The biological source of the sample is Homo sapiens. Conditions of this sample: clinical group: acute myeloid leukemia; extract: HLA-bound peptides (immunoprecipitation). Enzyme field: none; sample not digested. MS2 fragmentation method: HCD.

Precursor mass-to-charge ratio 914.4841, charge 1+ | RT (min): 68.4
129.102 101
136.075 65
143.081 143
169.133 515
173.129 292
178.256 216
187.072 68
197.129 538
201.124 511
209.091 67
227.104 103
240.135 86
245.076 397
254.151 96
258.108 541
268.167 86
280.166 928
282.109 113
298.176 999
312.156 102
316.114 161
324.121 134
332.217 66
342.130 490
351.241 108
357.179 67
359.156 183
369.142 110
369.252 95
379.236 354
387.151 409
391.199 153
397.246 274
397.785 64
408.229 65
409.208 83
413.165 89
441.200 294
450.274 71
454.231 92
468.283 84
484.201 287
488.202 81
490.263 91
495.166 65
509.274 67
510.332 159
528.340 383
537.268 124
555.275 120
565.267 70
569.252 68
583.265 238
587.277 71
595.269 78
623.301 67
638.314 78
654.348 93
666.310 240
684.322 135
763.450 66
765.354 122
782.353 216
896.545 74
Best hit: AADEPVTVL
Reliability: almost certain, 99%
Mods: none
Elemental formula: C40H67N9O15
Theoretical neutral mass: 913.4757 Da
Bond coverage: 6 of 8
Neutral mass: 913.477 Da
Order taken from the database: V8-L9
Assignments:
| m/z | ion |
|---|---|
| 332.22 | y3 +TVL |
| 528.34 | y5 +PV |
| 143.08 | b2 +AA |
| 258.11 | b3 +D |
| 387.15 | b4 +E |
| 484.20 | b5 +P |
| 583.27 | b6 +V |
| 684.32 | b7 +T |
| 510.33 | y5-H2O |
| 369.14 | b4-H2O |
| 565.27 | b6-H2O |
| 666.31 | b7-H2O |
| 359.16 | a4 |
| 555.28 | a6 |
| 280.17 | int. PVT-H2O |
| 298.18 | int. PVT |
| 316.11 | int. ADE |
| 324.12 | int. DEP-H2O |
| 342.13 | int. DEP |
| 397.25 | int. PVTV |
| 413.17 | int. ADEP |
| 441.20 | int. DEPV |